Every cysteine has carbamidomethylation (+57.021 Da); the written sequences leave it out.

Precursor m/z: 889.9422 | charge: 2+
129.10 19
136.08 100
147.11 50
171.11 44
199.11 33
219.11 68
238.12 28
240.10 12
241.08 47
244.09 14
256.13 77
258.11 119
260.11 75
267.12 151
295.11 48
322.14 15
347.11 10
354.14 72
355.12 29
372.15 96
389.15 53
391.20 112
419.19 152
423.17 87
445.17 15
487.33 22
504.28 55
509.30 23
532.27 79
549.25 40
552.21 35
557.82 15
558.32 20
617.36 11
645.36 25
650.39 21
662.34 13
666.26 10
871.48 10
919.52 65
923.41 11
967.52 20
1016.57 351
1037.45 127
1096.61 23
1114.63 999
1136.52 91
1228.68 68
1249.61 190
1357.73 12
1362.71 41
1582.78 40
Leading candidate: YMQENPPPTAYLNLK
Estimated confidence: near certain, 99%
PTMs: none
Elemental formula: C81H123N19O24S
Error: -0.6 ppm
Matched intensity: 35%
Backbone bonds with an ion: 9 of 14
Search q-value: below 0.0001
From protein: Uncharacterized aminotransferase OR putativesoluble hydrogenase, small subunit (NVIE_011960, A0A060HFQ8)
Location: 210-224
Organism: Nitrososphaera viennensis
Residues whose order the peaks leave open: Y1-M2, P8-A10, L12-L14
Labelled peaks: [(147.11, "y1 +K"), (487.33, "y4 +LNL"), (650.39, "y5 +Y"), (919.52, "y8 +PTA"), (1016.57, "y9 +P"), (295.11, "b2 +YM"), (423.17, "b3 +Q"), (552.21, "b4 +E"), (666.26, "b5 +N"), (129.10, "y1-H2O"), (1096.61, "y10-NH3"), (267.12, "a2"), (354.14, "int QEN-H2O"), (372.15, "int QEN"), (389.15, "int MQE"), (391.20, "int YLN"), (504.28, "int YLNL"), (136.08, "Imm-Y")]

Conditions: The sample was obtained from Nitrososphaera viennensis EN76. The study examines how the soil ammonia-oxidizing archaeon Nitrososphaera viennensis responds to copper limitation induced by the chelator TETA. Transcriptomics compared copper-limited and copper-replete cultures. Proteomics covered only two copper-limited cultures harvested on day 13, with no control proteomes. Recorded for this sample: strain: EN76; material: cells; treatment: copper limitation (TETA chelator); time: 13 days; extract: TRIzol protein extract. The proteins underwent trypsin digestion. Spectrometer: Q Exactive Plus. Fragment peaks have been charge-reduced to 1+ wherever their charge could be determined.